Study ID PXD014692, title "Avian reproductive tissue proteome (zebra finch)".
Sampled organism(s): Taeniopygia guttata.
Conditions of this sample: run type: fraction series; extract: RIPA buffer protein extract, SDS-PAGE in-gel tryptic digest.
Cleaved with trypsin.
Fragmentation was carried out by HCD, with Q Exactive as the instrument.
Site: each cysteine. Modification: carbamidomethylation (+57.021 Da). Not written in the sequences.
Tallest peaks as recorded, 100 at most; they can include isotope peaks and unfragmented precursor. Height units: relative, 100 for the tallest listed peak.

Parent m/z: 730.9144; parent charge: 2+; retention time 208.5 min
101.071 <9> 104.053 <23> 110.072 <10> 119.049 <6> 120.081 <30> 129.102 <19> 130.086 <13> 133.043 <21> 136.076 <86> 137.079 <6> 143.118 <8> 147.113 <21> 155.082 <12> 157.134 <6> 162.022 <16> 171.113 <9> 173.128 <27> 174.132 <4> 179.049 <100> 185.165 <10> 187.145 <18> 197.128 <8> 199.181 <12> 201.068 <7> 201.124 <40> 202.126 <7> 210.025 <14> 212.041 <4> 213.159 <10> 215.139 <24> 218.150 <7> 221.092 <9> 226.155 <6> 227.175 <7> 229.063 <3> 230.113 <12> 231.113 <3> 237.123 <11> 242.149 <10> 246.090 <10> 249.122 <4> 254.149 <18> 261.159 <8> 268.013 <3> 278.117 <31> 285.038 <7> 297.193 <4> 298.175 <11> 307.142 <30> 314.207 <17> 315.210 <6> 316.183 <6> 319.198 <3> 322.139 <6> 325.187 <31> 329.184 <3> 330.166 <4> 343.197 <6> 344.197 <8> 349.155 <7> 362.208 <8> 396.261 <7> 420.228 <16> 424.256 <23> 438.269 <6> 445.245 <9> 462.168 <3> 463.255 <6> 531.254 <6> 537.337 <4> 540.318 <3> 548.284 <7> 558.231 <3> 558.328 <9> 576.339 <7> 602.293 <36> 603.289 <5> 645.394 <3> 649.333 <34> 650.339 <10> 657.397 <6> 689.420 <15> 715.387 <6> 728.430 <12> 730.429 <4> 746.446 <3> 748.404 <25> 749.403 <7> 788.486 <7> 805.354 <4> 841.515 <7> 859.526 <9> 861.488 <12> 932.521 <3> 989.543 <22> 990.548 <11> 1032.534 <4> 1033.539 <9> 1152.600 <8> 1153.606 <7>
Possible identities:
1) TLTFLVALPGVAVC, very high, 99%
Modifications: only the fixed ones
Molecular formula: C68H113N15O18S
Matched intensity: 36%
Cleavages seen: 9 of 13
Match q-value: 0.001
Measured neutral mass: 1459.814 Da
Peptide ends: one end was not made by the enzyme
Order not shown by the fragments: T1-L2, V6-A7, P9-V11
Peak annotations:
| m/z | ion |
|---|---|
| 120.081 | Imm-F |
| 133.043 | Imm-C(cam) |
| 179.049 | y(1) |
| 187.145 | a(2) |
| 197.128 | b(2)-18 |
| 215.139 | b(2) |
| 254.149 | int PGV |
| 278.117 | y(2) |
| 298.175 | b(3)-18 |
| 316.183 | b(3) |
| 325.187 | int PGVA |
| 344.197 | int LTF-18 |
| 349.155 | y(3) |
| 362.208 | int LTF |
| 424.256 | int PGVAV |
| 445.245 | b(4)-18 |
| 463.255 | b(4) |
| 558.328 | b(5)-18 |
| 576.339 | b(5) |
| 602.293 | y(6) |
| 657.397 | b(6)-18 |
| 715.387 | y(7) |
| 728.430 | b(7)-18 |
| 746.446 | b(7) |
| 841.515 | b(8)-18 |
| 859.526 | b(8) |